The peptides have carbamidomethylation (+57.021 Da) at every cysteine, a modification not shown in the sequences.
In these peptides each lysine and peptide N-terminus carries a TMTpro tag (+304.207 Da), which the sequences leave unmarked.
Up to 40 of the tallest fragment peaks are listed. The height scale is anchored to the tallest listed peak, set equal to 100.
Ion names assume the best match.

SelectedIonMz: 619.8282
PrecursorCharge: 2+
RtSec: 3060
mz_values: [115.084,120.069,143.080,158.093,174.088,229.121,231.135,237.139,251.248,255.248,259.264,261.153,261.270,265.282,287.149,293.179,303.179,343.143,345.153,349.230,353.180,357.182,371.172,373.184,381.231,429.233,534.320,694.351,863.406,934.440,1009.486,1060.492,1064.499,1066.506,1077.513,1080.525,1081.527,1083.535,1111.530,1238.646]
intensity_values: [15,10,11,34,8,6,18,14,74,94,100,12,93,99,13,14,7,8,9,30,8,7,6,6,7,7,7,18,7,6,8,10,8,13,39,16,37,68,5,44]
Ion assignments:
303.18 → y(3)+ +GAR
863.41 → y(8)+
534.32 → b(3)+ +AAS
694.35 → b(4)+ +C
158.09 → y(1)-NH3+
1238.65 → precursor+
Putative peptide: AASCLEGAR
ID confidence: fairly high, 90%
Formula: C44[13C]7H88N14[15N]2O17S; Intensity explained: 12%; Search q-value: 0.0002; Protein: 6-phosphogluconolactonase (Pgls, A0A3L7IEA9); Position in protein: 30-38; Order not fixed by the main ion series: A2-S3, L5-E6, G7-R9

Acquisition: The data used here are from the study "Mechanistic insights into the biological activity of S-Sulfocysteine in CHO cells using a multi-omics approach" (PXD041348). Species: Cricetulus griseus. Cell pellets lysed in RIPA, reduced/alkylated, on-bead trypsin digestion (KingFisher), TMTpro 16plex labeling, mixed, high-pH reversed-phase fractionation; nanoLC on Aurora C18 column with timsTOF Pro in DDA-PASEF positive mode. Experimental condition: run type: fraction series; strain: CHO-K1 GS; material: cells; extract: tryptic peptides, high pH reversed-phase fraction; fraction: fraction 2. Digestion of the proteins employed trypsin. MS instrument: timsTOF Pro.